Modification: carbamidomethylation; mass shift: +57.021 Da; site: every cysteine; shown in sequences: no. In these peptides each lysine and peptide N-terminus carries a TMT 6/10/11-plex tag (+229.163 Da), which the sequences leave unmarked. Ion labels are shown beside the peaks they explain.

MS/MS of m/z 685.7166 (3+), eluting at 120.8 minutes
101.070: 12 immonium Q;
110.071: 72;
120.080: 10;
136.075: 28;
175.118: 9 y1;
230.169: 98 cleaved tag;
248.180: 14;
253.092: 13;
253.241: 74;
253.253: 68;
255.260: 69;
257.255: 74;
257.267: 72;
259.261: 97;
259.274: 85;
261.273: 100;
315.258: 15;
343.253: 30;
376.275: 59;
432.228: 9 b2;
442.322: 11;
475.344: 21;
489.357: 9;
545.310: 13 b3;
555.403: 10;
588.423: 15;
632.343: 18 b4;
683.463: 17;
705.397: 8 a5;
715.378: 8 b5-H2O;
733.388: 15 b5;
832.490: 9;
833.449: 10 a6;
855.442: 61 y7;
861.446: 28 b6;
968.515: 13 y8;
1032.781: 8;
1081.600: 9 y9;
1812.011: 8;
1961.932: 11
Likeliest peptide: DSLSTQIIIPQNQVNR [fairly high, 90%]
Modified residues: only the fixed ones; Formula: C85[13C]4H152N25[15N]O29; Precursor error: -2.1 ppm; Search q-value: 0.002; Neutral mass: 2054.128 Da

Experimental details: organism=Mytilus galloprovincialis. Experimental condition: material: oocytes; multiplexed conditions: seawater control, DMSO 1.5 M, ethylene glycol 1.5 M, each cryoprotectant with flash freezing or monitored slow freezing; fraction: 5. Digestion protease: trypsin. Mass spectrometer used: LTQ Orbitrap Elite.